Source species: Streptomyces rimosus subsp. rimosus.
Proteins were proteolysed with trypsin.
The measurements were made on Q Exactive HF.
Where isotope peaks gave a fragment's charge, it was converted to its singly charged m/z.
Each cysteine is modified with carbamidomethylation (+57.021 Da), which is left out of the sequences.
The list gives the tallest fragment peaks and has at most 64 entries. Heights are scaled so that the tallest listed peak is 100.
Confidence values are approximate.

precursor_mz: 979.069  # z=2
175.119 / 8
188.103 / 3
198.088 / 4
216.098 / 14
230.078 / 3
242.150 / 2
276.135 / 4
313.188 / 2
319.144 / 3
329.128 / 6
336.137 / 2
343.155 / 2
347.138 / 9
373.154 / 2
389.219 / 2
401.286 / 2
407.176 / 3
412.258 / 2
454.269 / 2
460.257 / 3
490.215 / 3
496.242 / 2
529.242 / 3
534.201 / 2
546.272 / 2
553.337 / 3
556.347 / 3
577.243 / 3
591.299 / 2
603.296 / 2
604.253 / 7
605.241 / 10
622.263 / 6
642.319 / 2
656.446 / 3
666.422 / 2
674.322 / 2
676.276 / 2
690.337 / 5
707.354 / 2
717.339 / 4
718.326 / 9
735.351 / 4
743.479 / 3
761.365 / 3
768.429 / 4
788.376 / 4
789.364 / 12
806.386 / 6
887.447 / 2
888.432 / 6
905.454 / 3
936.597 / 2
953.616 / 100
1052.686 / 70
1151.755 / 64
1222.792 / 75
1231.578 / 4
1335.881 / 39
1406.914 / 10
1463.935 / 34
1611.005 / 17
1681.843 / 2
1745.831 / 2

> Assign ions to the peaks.
y1 at 175.119, y3 at 401.286, y6 at 656.446, y7 at 743.479, y9 at 953.616, y10 at 1052.686, y11 at 1151.755, y12 at 1222.792, y13 at 1335.881, y14 at 1406.914, y15 at 1463.935, y16 at 1611.005, b2 at 216.098, b3 at 347.138, b6 at 622.263, b7 at 735.351, b8 at 806.386, b9 at 905.454, y9-NH3 at 936.597, b2-H2O at 198.088, b3-H2O at 329.128, b5-NH3 at 534.201, b6-H2O at 604.253, b6-NH3 at 605.241, b7-H2O at 717.339, b7-NH3 at 718.326, b8-H2O at 788.376, b8-NH3 at 789.364, b9-H2O at 887.447, b9-NH3 at 888.432, a2 at 188.103, a3 at 319.144, a7 at 707.354, internal GAL at 242.150, internal FGA at 276.135, internal GALA at 313.188, internal MFG at 336.137, internal FGAL at 389.219, internal MFGA at 407.176, internal PLSGV at 454.269, internal PLSGVV at 553.337

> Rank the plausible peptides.
1. NTMFGALAVVPLSGVVLLR [near certain]

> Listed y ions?
y1, y3, y6, y7, y9, y10, y11, y12, y13, y14, y15 and y16.

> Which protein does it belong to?
Cytochrome bc1 complex Rieske iron-sulfur subunit (aioB, A0ABY3Z8I0), residues 169 to 187.

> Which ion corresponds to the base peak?
m/z 953.616 represents y9, namely the last 9 residues (PLSGVVLLR), charge 1+.

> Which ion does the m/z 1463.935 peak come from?
At m/z 1463.935: y15, corresponding to the last 15 residues (GALAVVPLSGVVLLR), charge 1+.